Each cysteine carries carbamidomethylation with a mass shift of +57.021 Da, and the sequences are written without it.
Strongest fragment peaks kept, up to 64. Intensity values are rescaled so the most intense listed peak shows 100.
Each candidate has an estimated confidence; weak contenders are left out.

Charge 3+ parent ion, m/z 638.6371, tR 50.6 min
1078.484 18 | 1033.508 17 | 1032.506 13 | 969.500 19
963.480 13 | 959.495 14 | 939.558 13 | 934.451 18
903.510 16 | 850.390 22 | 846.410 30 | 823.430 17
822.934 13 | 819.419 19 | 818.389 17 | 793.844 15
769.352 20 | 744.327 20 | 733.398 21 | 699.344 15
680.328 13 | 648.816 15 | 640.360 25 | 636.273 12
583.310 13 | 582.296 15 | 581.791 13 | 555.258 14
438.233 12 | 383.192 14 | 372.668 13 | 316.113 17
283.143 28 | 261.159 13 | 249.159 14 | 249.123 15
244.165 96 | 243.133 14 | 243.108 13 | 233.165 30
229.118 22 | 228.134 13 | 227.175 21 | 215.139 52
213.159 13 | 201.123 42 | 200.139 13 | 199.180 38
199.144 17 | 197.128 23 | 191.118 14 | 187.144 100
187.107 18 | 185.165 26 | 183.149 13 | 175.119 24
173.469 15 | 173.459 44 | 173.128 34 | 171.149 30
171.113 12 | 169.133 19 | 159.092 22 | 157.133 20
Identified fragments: 175.119 [y1] | 187.144 [a2] | 197.128 [b2-H2O] | 215.139 [b2] | 372.668 [y6^2] | 636.273 [y10^2] | 680.328 [y6-CH4SO] | 744.327 [y6] | 793.844 [y13^2] | 818.389 [y14-CH4SO^2] | 850.390 [y14^2]
Possible identities:
- TLIDSLHEFNPM[+15.9949]MGHR - 45%
- TLIDSLHEFNPMM[+15.9949]GHR - 45%
Another precursor seems to contribute: EGEIFNFYQK (2+, m/z 637.81): 316.113 [b3] | 438.233 [y3] | 699.344 [y5] | 846.410 [y6] | 959.495 [y7]

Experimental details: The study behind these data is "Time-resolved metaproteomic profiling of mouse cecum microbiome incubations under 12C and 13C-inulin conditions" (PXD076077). Proteins were cut into peptides with trypsin. Peptides were fragmented with HCD and the spectra were recorded on Orbitrap Fusion.